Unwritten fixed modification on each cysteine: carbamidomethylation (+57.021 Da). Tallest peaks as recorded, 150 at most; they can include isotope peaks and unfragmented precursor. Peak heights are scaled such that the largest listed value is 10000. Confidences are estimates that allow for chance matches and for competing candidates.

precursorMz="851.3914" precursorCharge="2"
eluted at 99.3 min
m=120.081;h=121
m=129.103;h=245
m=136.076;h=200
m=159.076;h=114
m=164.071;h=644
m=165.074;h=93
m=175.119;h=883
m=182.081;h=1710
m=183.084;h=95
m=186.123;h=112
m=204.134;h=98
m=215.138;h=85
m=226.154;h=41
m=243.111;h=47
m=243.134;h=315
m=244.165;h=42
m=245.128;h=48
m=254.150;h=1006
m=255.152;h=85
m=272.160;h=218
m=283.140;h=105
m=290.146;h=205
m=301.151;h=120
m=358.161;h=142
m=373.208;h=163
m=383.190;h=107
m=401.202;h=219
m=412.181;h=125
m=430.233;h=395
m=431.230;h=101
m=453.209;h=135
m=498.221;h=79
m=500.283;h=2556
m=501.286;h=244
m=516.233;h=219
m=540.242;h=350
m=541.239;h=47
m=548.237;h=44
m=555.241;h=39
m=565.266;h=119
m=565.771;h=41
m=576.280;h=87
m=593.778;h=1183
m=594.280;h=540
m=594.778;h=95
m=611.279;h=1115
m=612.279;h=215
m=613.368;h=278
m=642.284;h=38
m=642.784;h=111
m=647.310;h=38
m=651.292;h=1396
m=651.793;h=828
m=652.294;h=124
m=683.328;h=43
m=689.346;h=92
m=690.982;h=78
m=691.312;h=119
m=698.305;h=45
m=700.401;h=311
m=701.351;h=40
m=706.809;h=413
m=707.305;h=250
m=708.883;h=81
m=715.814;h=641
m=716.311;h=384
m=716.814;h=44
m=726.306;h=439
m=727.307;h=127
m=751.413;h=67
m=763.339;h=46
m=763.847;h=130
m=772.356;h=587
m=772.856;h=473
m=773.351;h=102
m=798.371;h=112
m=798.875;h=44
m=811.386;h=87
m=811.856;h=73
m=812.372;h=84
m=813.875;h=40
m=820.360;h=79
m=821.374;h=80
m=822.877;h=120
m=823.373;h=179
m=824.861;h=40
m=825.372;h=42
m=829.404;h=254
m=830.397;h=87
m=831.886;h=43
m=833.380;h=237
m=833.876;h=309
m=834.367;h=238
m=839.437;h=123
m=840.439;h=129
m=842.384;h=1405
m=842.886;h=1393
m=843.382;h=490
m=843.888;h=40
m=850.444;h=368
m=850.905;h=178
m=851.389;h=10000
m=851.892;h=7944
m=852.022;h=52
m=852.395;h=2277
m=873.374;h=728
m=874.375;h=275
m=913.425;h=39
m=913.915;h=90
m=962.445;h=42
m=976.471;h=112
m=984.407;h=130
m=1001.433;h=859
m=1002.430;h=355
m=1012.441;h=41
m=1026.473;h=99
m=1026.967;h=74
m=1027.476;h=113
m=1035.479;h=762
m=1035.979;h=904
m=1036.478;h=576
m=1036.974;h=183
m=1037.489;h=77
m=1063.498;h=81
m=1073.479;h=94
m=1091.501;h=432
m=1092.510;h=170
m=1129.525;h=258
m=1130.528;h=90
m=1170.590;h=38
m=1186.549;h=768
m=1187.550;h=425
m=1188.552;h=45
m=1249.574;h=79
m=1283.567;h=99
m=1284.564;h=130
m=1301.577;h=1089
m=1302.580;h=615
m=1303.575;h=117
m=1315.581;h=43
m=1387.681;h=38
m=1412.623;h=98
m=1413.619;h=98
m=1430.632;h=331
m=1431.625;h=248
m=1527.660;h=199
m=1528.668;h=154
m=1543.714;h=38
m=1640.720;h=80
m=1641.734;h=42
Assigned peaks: 175.12 y1 +R, 290.15 y2 +D, 453.21 y3 +Y, 540.24 y4 +S, 611.28 y5 +A, 726.31 y6 +D, 873.37 y7 +F, 1001.43 y8 +Q, 1129.53 y9 +K, 565.27 y9(2+), 1186.55 y10 +G, 593.78 y10(2+), 1301.58 y11 +N(deam), 651.29 y11(2+), 1430.63 y12 +E, 715.81 y12(2+), 1543.71 y13 +L, 772.36 y13(2+), 822.88 y14(2+) +T, 159.08 b2 +GT, 272.16 b3 +L, 401.20 b4 +E, 516.23 b5 +N(deam), 701.35 b7 +GK, 829.40 b8 +Q, 976.47 b9 +F, 1091.50 b10 +D, 1249.57 b12 +AS, 1412.62 b13 +Y, 1527.66 b14 +D, 984.41 y8-NH3, 1283.57 y11-H2O, 642.28 y11-H2O(2+), 642.78 y11-NH3(2+), 763.85 y13-NH3(2+), 813.88 y14-H2O(2+), 254.15 b3-H2O, 383.19 b4-H2O, 498.22 b5-H2O, 555.24 b6-H2O, 812.37 b8-NH3, 698.31 b13-NH3(2+), 244.17 a3, 373.21 a4, 842.38 p-H2O(2+), 851.39 p(2+), 186.12 internal GK, 215.14 internal TL, 243.13 internal LE, 301.15 internal N(deam)GK, 358.16 internal LEN(deam), 120.08 imm F, 136.08 imm Y, 255.15 b3-H2O 13C, 565.77 y9(2+) 13C, 594.28 y10(2+) 13C, 594.78 y10(2+) 13C2, 612.28 y5 13C, 651.79 y11(2+) 13C, 652.29 y11(2+) 13C2, 716.31 y12(2+) 13C, 716.81 y12(2+) 13C2, 727.31 y6 13C, 772.86 y13(2+) 13C, 773.35 y13(2+) 13C2, 823.37 y14(2+) 13C, 842.89 p-H2O(2+) 13C, 843.38 p-H2O(2+) 13C2, 843.89 p-H2O(2+) 13C3, 851.89 p(2+) 13C, 852.40 p(2+) 13C2, 874.38 y7 13C, 1002.43 y8 13C, 1092.51 b10 13C, 1130.53 y9 13C, 1187.55 y10 13C, 1188.55 y10 13C2, 1284.56 y11-H2O 13C, 1302.58 y11 13C, 1303.58 y11 13C2, 1413.62 b13 13C, 1431.63 y12 13C, 1528.67 b14 13C
Proposed peptide: GTLEN(deam)GKQFDASYDR
Confidence in the match: very high
Explained intensity: 76%
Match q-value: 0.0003

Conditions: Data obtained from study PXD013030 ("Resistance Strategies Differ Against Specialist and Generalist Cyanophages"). The sample: organism: Synechococcus; treatment: cyanophage infection. Protease: trypsin. Instrument = Q Exactive; fragmentation = HCD.